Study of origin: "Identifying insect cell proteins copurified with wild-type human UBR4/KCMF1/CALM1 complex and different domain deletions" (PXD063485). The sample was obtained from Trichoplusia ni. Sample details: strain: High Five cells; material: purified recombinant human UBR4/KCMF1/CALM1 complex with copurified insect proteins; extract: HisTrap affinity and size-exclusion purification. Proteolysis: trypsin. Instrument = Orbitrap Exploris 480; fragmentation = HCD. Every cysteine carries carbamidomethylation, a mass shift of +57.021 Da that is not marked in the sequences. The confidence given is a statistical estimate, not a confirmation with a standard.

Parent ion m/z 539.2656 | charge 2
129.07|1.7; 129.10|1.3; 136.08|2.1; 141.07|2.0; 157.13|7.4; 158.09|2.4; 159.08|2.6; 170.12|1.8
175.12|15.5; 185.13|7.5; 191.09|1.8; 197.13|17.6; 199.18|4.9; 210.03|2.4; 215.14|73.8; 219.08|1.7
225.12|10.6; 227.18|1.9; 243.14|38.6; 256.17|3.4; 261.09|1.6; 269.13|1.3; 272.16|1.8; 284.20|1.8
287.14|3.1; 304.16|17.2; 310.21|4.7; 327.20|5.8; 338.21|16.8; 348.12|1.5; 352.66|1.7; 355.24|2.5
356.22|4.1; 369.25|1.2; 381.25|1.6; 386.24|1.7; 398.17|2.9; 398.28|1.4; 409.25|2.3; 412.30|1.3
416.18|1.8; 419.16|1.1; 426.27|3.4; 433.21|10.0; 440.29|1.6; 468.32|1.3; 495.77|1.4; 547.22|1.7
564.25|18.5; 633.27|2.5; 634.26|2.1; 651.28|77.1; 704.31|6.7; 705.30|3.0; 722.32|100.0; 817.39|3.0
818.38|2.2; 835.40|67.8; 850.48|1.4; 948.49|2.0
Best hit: ELLASMEER (0.99)
Modified residues: none
Elemental formula: C44H76N12O17S
Monoisotopic mass: 1076.5172 Da
Precursor mass error: -0.5 ppm
Matched intensity: 88%
Bonds covered: 8 of 8
Species: Trichoplusia ni
Observed mass: 1076.517 Da
Residues the ladder does not order: none
Fragment ions: {"722.32": "y6+", "651.28": "y5+", "215.14": "a2+", "835.40": "y7+", "243.14": "b2+", "564.25": "y4+", "304.16": "y2+", "338.21": "b3-H2O+", "175.12": "y1+", "225.12": "b2-H2O+", "433.21": "y3+", "185.13": "internal LA", "157.13": "internal LA-CO", "704.31": "y6-H2O+", "199.18": "internal LL-CO", "356.22": "b3+", "287.14": "y2-NH3+", "817.39": "y7-H2O+", "159.08": "internal AS", "633.27": "y5-H2O+", "158.09": "y1-NH3+", "409.25": "b4-H2O+", "818.38": "y7-NH3+", "634.26": "y5-NH3+", "141.07": "internal AS-H2O", "948.49": "y8+", "227.18": "internal LL", "191.09": "internal SM-CO", "416.18": "y3-NH3+", "272.16": "internal LAS", "547.22": "y4-NH3+", "352.66": "y6-H2O++", "219.08": "internal SM", "261.09": "internal ME", "348.12": "internal SME", "419.16": "internal ASME"}